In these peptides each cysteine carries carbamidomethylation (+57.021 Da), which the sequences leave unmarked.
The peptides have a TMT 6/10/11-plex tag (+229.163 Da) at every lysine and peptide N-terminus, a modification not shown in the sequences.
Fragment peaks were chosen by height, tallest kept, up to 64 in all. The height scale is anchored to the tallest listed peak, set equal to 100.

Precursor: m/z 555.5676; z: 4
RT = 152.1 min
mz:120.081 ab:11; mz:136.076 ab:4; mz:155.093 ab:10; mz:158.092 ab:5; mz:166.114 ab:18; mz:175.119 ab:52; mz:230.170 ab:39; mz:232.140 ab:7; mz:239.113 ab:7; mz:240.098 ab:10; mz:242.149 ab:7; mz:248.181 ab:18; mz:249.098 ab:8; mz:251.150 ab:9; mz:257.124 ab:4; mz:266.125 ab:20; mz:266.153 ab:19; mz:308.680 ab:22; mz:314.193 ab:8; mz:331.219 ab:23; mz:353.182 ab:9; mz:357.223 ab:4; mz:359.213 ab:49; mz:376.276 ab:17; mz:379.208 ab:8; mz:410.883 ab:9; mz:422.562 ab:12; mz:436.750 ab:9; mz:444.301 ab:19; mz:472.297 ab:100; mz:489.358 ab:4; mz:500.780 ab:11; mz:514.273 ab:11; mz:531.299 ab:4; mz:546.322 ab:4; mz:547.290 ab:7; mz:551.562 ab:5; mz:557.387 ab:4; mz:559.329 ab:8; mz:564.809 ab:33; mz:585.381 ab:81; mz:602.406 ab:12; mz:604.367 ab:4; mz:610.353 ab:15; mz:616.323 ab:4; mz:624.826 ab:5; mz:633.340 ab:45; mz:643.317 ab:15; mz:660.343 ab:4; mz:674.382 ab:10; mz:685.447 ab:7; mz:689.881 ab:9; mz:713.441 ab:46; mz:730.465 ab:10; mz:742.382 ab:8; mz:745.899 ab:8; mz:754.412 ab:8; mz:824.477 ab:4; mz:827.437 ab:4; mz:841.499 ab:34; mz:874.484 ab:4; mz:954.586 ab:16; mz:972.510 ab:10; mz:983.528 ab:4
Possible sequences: {"EILQQLHQQLVEAERR": 0.99}
Mass error: +1.3 ppm
Share of listed intensity explained: 78%
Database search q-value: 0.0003
From protein: LisH domain-containing protein ARMC9 (ARMC9, Q7Z3E5)
Species: Homo sapiens
Neutral mass: 2218.241 Da
Peaks accounted for: 158.092 [y1-17], 166.114 [y2^2], 175.119 [y1], 230.170 [whole tag], 242.149 [internal LQ], 251.150 [internal LH], 257.124 [internal QQ], 266.125 [internal HQ], 266.153 [y4^2], 314.193 [y2-17], 331.219 [y2], 359.213 [b1], 379.208 [internal QLH], 422.562 [y10^3], 436.750 [y7^2], 444.301 [a2], 472.297 [b2], 500.780 [y8^2], 514.273 [y4-17], 531.299 [y4], 546.322 [b7^2], 557.387 [a3], 564.809 [y9^2], 585.381 [b3], 610.353 [b8^2], 624.826 [y10-17^2], 633.340 [y10^2], 643.317 [y5-17], 660.343 [y5], 674.382 [b9^2], 685.447 [a4], 689.881 [y11^2], 713.441 [b4], 742.382 [y6-17], 824.477 [b5-17], 841.499 [b5], 874.484 [y14^2], 954.586 [b6], 983.528 [y8-17]

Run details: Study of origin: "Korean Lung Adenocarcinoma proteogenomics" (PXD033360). The analysed material came from Homo sapiens. Conditions of this sample: material: lung tissue; clinical group: never-smoker lung adenocarcinoma without EGFR or ALK alteration; extract: tryptic peptides, high-pH reversed-phase fraction, global proteome; fraction: 18. Proteins were subjected to digestion with trypsin. Peptides were fragmented with HCD and the spectra were recorded on Q Exactive.